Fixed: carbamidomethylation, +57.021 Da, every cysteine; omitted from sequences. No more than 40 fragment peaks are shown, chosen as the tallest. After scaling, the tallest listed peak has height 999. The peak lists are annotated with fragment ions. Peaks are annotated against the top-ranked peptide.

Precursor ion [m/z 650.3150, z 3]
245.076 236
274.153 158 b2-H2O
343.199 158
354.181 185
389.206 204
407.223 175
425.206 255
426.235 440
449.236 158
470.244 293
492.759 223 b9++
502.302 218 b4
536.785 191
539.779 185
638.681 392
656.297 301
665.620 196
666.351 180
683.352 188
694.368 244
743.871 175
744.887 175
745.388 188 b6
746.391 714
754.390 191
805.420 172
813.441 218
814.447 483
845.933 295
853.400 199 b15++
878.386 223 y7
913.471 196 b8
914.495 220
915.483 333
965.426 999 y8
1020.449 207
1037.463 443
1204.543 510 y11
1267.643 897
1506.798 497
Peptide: KYPIENPAASDEFNEPK
How sure: fairly high, 90%
Lower-ranked matches: none
PTMs: none; Chemical formula: C87H129N21O30; Theoretical neutral mass: 1947.9214 Da; Bonds covered: 6 of 16; Protein's organism: Flavobacterium johnsoniae; Neutral mass: 1947.923 Da

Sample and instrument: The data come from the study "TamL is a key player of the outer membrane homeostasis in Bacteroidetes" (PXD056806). Sample organism: Flavobacterium johnsoniae. Sample details: medium: CYE medium. Protease: trypsin. Spectra from timsTOF Pro.